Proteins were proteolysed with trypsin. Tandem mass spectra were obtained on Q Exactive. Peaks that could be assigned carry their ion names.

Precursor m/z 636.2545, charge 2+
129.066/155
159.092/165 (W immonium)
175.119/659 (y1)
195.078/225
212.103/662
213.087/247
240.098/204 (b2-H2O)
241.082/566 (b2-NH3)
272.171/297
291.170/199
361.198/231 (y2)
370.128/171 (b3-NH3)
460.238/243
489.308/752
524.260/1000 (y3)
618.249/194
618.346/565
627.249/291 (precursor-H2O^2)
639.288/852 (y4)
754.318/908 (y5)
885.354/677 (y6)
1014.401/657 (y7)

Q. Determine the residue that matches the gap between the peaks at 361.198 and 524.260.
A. The gap is 163.062, which matches tyrosine (Y), residue mass 163.063.

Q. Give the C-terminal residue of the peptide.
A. R = arginine.

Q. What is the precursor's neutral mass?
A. The m/z less the proton mass (1.00728), all multiplied by 2, is 1270.494 Da.

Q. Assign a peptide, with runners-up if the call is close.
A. QEEMDDYWR
Certainty: almost certain
Also possible: none

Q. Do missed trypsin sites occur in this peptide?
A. No site was missed.

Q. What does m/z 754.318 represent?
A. The signal at m/z 754.318 corresponds to y5, namely the last 5 residues (DDYWR), charge 1+.

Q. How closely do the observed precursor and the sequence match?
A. Expected m/z 636.2535; deviation +1.6 ppm.